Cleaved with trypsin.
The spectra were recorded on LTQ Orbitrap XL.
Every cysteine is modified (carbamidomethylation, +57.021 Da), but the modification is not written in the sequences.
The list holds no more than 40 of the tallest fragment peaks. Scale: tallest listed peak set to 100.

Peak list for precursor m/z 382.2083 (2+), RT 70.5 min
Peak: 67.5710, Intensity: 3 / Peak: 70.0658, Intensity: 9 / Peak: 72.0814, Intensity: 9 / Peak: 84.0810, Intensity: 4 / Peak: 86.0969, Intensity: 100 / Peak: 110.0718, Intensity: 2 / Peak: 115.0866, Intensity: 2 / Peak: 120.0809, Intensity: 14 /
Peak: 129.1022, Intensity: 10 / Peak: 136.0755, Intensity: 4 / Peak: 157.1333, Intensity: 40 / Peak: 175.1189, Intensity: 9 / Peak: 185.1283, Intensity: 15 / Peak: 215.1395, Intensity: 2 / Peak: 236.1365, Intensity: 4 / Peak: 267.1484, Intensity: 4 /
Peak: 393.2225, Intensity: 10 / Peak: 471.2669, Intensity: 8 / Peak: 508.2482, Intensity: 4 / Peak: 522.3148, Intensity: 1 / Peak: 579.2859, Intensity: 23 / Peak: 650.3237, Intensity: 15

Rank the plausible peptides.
{"LAADFAR": "almost certain"}

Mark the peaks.
86.10 (L/I immonium), 120.08 (F immonium), 157.13 (a2), 175.12 (y1), 185.13 (b2), 393.22 (y3), 508.25 (y4), 579.29 (y5), 650.32 (y6)

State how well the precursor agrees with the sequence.
The error is -0.5 ppm relative to the theoretical m/z of 382.2085.

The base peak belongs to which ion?
m/z 86.0969 represents L/I immonium, namely the immonium ion of leucine or isoleucine.